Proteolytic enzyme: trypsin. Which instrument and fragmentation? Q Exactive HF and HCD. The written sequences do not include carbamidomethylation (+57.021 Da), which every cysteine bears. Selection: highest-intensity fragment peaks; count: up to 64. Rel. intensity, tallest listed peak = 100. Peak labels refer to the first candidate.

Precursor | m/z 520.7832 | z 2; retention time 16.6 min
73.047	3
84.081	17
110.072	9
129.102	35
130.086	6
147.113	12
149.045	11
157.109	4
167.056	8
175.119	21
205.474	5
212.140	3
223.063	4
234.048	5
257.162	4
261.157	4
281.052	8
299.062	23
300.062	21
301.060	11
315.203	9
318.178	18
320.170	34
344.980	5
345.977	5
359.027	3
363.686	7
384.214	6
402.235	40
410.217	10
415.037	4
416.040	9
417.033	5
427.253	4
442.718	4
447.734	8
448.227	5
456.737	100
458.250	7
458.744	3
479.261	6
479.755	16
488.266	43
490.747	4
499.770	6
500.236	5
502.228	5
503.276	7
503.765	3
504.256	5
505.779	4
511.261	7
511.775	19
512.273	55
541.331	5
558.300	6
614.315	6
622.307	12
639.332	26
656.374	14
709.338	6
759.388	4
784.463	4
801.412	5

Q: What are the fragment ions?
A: 147.113 (y1 +K) | 315.203 (y3 +PA) | 402.235 (y4 +S) | 614.315 (y6 +PD) | 427.253 (b3 +RRN) | 639.332 (b5 +PD) | 320.170 (b5(2+)) | 363.686 (b6(2+) +S) | 447.734 (b8(2+) +PA) | 129.102 (y1-H2O) | 130.086 (y1-NH3) | 500.236 (y5-NH3) | 622.307 (b5-NH3) | 709.338 (b6-NH3) | 511.775 (parent-H2O(2+)) | 512.273 (parent-NH3(2+)) | 84.081 (immonium K-NH3)

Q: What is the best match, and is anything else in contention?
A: RRNPDSPAK
Probability: 0.98
Next best: none

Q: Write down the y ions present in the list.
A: y1, y3, y4 and y6.